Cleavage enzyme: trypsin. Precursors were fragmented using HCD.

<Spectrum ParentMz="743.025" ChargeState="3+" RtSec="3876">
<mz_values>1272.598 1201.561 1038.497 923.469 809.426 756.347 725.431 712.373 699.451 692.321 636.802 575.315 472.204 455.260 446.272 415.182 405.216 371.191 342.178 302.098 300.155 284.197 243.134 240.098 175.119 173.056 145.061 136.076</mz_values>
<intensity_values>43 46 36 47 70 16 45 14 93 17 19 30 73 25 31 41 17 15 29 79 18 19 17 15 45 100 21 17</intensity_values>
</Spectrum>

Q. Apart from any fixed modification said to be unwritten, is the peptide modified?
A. Yes, list carbamylation on the N-terminus.

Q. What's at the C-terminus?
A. Arginine (R)

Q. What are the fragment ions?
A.
* 175.119 = y1
* 446.272 = y4
* 575.315 = y5
* 712.373 = y6
* 809.426 = y7
* 405.216 = y7++
* 923.469 = y8
* 1038.497 = y9
* 1201.561 = y10
* 1272.598 = y11
* 636.802 = y11++
* 173.056 = b1
* 302.098 = b2
* 415.182 = b3
* 472.204 = b4
* 692.321 = y12-NH3++
* 756.347 = y13-H2O++
* 145.061 = a1
* 243.134 = int. EL
* 284.197 = int. LGL
* 300.155 = int. ELG
* 371.191 = int. IEQ
* 136.076 = immonium Y

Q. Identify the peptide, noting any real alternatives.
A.
#1 (carb)-EELGLIEQAYDNPHEALSR [99%]

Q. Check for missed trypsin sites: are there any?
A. No site was missed.